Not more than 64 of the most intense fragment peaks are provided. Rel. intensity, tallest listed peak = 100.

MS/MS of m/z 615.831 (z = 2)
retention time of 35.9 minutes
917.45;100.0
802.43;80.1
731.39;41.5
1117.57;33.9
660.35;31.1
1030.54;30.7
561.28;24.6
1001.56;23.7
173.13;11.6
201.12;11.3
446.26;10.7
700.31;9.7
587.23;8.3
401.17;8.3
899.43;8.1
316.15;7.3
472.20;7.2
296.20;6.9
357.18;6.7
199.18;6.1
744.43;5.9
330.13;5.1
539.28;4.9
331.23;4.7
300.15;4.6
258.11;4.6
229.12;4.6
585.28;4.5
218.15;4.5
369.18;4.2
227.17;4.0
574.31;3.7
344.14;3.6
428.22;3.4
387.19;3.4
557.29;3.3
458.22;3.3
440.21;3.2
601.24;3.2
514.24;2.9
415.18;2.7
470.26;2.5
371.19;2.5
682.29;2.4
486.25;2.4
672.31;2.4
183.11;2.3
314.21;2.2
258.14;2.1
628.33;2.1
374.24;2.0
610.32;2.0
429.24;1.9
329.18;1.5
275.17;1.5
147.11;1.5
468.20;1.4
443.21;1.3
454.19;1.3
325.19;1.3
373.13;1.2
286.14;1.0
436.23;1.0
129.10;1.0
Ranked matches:
- LSLDAAVDDIAK | firm, 99%
Modified residues: none
Chemical formula: C53H91N13O20
Matched intensity: 77%
Backbone bonds with an ion: 11 of 11
From protein: pyruvate decarboxylase (PPAR00522_LOCUS19080, A0A7S0VED7)
Observed mass: 1229.647 Da
Stretches of unproven order: none
Peak annotations: 129.10: y1-H2O; 147.11: y1; 173.13: a2; 183.11: b2-H2O; 201.12: b2; 218.15: y2; 229.12: int. LD; 258.11: int. DAA; 286.14: int. AVD; 296.20: b3-H2O; 300.15: int. LDA; 314.21: b3; 316.15: int. SLD; 330.13: int. VDD; 331.23: y3; 344.14: int. DDI; 357.18: int. DAAV; 371.19: int. LDAA; 387.19: int. SLDA; 401.17: int. AVDD; 415.18: int. DDIA; 429.24: b4; 446.26: y4; 561.28: y5; 660.35: y6; 731.39: y7; 802.43: y8; 917.45: y9; 1030.54: y10; 1117.57: y11
Likely co-fragmented peptide: LLSLGGLEAVQK, 2+, precursor 614.37. Ions: 227.17: b2; 275.17: y2; 374.24: y3; 574.31: y5; 744.43: y7; 1001.56: y10

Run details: The analysed material came from Polytomella sp. SAG 198.80. Sample conditions: strain: SAG 198.80; material: cells; medium: HBP medium with butyrate (1 gC/L); time: exponential growth phase. Protease used: trypsin. Note that the instrument was Q Exactive HF.